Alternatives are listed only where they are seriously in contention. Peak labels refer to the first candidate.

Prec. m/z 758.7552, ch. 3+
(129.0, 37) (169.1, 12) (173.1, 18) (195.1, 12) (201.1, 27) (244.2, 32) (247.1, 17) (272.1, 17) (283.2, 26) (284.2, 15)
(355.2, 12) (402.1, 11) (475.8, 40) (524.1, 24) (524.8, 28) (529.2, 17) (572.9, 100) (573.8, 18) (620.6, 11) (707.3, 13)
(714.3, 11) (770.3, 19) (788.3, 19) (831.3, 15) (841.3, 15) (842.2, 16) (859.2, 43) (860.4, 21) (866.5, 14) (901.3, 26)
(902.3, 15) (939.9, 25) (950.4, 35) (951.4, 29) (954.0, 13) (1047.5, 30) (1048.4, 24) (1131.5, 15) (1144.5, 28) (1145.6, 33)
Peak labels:
244.2	y2 +PK
950.4	y9
475.8	y9++
1047.5	y10 +P
1144.5	y11 +P
572.9	y11++
954.0	y20++
201.1	b2 +SL
272.1	b3 +A
129.0	y1-H2O
173.1	a2
1048.4	y10 13C
Match: SLAPPPGPPGSTAPPPPLQSALPK
Certainty: 0.90
Elemental formula: C105H168N26O30 | Theoretical neutral mass: 2273.2420 Da | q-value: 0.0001 | Protein match: Protein transport protein Sec24A (sec24a.L, A0A974HSI1) | Taxon: Xenopus laevis

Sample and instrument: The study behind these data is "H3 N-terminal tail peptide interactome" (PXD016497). Sample from Xenopus laevis. Sample conditions: material: egg extract; extract: biotinylated H3.3 N-terminal tail peptide pull-down, streptavidin beads. The proteins underwent trypsin digestion. Fragment spectra were generated by HCD and measured on Orbitrap Fusion. Fragment tolerance: 0.5 m/z.